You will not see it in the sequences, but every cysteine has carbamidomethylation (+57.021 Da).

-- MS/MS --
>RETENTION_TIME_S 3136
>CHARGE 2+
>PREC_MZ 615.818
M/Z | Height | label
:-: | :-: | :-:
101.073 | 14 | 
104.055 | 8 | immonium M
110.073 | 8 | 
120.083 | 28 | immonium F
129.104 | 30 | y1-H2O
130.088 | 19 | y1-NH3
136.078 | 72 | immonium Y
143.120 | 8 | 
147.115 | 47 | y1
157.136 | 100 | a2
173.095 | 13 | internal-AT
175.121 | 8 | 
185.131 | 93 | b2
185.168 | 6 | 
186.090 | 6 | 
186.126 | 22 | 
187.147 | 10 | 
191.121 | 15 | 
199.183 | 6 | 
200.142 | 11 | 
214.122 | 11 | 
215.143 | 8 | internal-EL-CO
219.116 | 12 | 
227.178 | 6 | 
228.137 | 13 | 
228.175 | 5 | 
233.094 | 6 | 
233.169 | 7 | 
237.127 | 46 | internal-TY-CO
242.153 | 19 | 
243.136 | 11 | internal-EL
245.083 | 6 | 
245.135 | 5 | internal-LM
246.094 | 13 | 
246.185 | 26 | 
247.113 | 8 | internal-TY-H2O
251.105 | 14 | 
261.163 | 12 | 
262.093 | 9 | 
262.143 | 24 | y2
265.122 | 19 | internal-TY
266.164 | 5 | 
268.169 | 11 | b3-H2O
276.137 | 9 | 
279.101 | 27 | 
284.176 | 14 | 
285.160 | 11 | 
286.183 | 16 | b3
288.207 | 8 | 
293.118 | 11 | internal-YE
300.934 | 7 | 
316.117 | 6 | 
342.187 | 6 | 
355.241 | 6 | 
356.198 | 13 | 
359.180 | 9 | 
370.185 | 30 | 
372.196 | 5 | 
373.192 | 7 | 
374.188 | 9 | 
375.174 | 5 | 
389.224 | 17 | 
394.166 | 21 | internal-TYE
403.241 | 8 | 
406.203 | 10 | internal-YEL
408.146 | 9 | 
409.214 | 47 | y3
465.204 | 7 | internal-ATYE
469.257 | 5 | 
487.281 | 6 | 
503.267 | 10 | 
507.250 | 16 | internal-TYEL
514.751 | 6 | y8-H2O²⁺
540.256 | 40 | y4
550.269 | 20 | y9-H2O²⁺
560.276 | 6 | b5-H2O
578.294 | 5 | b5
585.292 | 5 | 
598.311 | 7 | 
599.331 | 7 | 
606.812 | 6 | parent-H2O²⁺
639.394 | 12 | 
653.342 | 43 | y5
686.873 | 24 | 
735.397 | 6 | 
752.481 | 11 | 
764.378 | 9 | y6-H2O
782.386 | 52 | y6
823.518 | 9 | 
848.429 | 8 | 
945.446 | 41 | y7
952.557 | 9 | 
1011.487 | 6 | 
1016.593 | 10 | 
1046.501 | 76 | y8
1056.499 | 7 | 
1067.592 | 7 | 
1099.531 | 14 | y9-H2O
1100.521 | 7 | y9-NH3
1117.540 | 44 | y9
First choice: IATYELMFDK (confidence 0.99)
Modified residues: none
Theoretical neutral mass: 1229.6002 Da
Order not shown by the fragments: none

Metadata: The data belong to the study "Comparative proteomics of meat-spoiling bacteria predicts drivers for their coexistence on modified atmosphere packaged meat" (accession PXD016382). Protein cleavage by trypsin. Spectra were acquired by HCD fragmentation; the instrument was Q Exactive HF-X.